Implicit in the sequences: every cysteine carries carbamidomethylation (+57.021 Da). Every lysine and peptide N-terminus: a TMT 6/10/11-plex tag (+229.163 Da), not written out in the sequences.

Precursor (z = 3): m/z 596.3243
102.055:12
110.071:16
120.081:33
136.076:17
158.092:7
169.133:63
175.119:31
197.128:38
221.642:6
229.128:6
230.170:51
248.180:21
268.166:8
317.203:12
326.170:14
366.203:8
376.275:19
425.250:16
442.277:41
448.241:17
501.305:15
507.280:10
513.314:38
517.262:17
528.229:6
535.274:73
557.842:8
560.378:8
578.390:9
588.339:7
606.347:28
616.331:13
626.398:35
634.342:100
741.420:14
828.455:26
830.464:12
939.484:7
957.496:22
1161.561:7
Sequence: SMSVPVESDIAPVAR
Estimated probability: 99%
PTMs: only the fixed ones; Monoisotopic mass: 1785.9498 Da; Precursor mass error: +0.7 ppm; Share of listed intensity explained: 82%; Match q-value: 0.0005; Source protein: Alpha-2-macroglobulin (A2M, Q7SIH1); Position in protein: 525-539; Organism: Bos taurus; Order not fixed by the main ion series: P5-V6, P12-A14
Peak labels:
ion	m/z
imm. E	102.055
y1-NH3	158.092
internal-VP-CO	169.133
y1	175.119
internal-VP	197.128
y4++	221.642
y2-NH3	229.128
intact tag	230.170
internal-APV	268.166
b1	317.203
internal-PVE	326.170
y4-NH3	425.250
y4	442.277
b2	448.241
a3	507.280
y5	513.314
b3-H2O	517.262
internal-PVESD	528.229
b3	535.274
a4	606.347
b4-H2O	616.331
y6	626.398
b4	634.342
y7	741.420
y8	828.455
b6	830.464
y9-H2O	939.484
y9	957.496
b9	1161.561

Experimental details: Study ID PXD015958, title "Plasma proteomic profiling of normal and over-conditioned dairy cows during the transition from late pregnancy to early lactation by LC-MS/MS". The sample is from Bos taurus. Sample details: strain: Holstein; material: blood plasma. Proteins were digested with trypsin. Source instrument: Q Exactive Plus.